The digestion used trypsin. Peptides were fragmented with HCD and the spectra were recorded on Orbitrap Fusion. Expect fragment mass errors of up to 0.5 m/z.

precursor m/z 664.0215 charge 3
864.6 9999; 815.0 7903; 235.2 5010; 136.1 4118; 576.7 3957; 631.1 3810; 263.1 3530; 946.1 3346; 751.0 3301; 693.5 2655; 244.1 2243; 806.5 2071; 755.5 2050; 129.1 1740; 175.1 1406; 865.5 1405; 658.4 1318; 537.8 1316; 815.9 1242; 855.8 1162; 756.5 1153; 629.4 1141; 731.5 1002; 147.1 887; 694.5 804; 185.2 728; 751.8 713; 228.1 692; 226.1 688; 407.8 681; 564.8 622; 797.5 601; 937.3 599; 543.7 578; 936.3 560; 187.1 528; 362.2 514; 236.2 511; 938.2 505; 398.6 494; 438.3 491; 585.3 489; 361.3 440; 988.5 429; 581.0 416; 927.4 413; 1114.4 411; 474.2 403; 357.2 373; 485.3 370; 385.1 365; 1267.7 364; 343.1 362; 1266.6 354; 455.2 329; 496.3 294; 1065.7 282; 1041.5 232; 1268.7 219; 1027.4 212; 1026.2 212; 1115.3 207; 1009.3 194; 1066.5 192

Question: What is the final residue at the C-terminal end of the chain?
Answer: Arginine, written R.

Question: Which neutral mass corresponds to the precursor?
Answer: 1989.043 Da [(m/z − 1.00728) × 3].

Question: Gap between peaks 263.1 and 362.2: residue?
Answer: A gap of 99.1 fits valine (V), residue mass 99.1.

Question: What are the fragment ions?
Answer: 175.1 y1 | 361.3 y2 | 474.2 y3 | 731.5 y6 | 988.5 y8 | 629.4 y10²⁺ | 693.5 y11²⁺ | 751.0 y12²⁺ | 815.0 y13²⁺ | 864.6 y14²⁺ | 576.7 y14³⁺ | 946.1 y15²⁺ | 631.1 y15³⁺ | 263.1 b2 | 362.2 b3 | 343.1 y2-H2O | 585.3 y4-H2O | 235.2 a2 | 806.5 b14-H2O²⁺ or y13-NH3²⁺ | 855.8 y14-H2O²⁺ or y14-NH3²⁺ | 136.1 Y immonium

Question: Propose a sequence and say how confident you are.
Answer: VYVQDKLREQGAELWR 0.99

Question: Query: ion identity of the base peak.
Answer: Identity of m/z 864.6: y14²⁺ - the last 14 residues (VQDKLREQGAELWR), charge 2+.

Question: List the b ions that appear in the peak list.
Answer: b2 and b3.

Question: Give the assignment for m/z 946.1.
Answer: The signal at m/z 946.1 is annotated y15²⁺: the last 15 residues (YVQDKLREQGAELWR), charge 2+.

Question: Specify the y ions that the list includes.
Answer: y1, y2, y3, y6, y8, y10, y11, y12, y13, y14 and y15.